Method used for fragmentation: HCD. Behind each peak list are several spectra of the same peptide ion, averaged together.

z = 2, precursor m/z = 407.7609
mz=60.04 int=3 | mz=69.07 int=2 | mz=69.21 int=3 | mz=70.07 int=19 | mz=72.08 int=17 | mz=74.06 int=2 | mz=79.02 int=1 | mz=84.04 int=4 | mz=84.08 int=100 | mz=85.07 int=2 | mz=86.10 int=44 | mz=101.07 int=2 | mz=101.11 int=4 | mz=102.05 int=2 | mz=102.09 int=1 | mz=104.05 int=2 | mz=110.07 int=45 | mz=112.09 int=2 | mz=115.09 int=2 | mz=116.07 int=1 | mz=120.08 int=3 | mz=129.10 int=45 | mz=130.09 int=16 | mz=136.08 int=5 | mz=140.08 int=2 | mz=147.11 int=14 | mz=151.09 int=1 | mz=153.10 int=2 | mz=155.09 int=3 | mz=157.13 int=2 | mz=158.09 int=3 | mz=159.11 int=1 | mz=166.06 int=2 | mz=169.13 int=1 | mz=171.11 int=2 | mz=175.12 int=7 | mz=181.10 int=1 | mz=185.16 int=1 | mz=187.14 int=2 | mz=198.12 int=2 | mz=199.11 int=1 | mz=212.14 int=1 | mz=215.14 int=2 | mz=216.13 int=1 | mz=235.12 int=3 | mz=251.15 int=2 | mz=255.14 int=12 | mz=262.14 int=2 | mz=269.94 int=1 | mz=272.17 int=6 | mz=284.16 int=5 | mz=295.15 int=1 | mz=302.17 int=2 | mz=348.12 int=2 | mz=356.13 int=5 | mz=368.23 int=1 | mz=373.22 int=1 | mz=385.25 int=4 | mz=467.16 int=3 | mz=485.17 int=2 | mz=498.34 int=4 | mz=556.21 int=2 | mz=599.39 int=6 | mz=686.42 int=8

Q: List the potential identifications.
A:
1. KSTILPR (0.99)

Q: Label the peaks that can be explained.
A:
- imm. S, 60.04
- imm. P, 70.07
- imm. T, 74.06
- imm. K-NH3, 84.08
- imm. L/I, 86.10
- a1, 101.11
- imm. R-NH3, 112.09
- y1-NH3, 158.09
- y1, 175.12
- b2-H2O, 198.12
- b2-NH3, 199.11
- b2, 216.13
- y2-NH3, 255.14
- y2, 272.17
- internal STI-H2O, 284.16
- internal STI, 302.17
- y3-NH3, 368.23
- y3, 385.25
- y4, 498.34
- y5, 599.39
- y6, 686.42

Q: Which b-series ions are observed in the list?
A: b2.

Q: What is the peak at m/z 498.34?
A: Identity of m/z 498.34: y4 - the last 4 residues (ILPR), charge 1+.